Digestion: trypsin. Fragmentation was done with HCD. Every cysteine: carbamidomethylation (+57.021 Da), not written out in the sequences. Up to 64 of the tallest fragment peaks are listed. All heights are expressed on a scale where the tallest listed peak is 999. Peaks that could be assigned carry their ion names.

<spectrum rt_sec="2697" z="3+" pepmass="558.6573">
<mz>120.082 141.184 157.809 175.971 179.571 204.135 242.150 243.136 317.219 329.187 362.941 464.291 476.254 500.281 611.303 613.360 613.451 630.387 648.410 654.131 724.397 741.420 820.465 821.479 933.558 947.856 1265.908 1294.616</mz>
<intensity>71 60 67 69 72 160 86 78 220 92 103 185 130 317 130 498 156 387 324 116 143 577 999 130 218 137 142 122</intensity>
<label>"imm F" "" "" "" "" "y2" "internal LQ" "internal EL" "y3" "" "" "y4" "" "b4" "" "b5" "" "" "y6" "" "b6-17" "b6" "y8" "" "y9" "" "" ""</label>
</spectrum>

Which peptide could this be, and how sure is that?
KELELQIGN[+0.9840]ALFIGK [very high]

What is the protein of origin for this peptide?
Thyroxine-binding globulin (SERPINA7, P05543), residues 124 to 138.

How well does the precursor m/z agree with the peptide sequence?
We calculate m/z 558.6539, so the error is +6.0 ppm.

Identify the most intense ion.
The signal at m/z 820.465 is annotated y8: the last 8 residues (GNALFIGK), charge 1+.